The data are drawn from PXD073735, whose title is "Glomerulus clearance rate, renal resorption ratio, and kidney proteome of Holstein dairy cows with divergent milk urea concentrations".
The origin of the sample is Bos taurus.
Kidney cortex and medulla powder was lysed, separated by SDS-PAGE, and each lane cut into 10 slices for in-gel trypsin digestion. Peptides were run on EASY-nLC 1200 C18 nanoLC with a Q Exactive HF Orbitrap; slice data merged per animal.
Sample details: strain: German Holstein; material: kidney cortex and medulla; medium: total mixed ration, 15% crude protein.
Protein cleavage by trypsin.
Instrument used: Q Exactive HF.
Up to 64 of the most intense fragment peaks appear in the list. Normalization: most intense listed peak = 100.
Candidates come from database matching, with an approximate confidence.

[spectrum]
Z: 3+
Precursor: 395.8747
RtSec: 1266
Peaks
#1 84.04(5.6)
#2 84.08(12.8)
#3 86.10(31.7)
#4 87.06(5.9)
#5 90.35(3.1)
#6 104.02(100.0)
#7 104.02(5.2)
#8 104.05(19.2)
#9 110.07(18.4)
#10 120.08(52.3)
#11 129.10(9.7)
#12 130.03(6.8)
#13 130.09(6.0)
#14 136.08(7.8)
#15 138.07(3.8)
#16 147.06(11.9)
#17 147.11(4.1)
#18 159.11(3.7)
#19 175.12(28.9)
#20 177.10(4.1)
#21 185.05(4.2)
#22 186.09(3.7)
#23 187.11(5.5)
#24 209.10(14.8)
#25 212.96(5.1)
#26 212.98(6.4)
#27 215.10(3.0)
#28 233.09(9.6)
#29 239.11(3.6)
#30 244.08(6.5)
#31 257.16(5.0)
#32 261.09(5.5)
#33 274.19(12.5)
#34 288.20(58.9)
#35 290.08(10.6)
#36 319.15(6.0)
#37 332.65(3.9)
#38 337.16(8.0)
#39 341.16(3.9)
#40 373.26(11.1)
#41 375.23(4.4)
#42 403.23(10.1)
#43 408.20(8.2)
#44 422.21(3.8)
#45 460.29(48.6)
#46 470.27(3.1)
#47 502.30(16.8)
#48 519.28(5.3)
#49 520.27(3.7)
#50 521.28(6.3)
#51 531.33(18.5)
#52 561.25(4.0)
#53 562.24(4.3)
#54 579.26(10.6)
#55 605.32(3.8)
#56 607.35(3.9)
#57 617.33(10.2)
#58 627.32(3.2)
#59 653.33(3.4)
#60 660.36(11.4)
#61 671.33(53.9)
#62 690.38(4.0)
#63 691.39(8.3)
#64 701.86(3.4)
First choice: HAQANGFSVVR
ID confidence: confident
Mods: none; Elemental formula: C51H80N18O15; Calculated mass: 1184.6051 Da; Mass error: -2.3 ppm; Share of listed intensity explained: 32%; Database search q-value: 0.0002; Protein match: Methionine aminopeptidase 1 (METAP1, A6QLA4); Location: 279-289; Stretches of unproven order: H1-A2, N5-G6
Identified fragments:
175.12	y1+
274.19	y2+
373.26	y3+
460.29	y4+
607.35	y5+
209.10	b2+
337.16	b3+
408.20	b4+
579.26	b6+
257.16	y2-NH3+
319.15	b3-H2O+
561.25	b6-H2O+
562.24	b6-NH3+
84.04	Imm-Q-NH3
87.06	Imm-N
110.07	Imm-H
120.08	Imm-F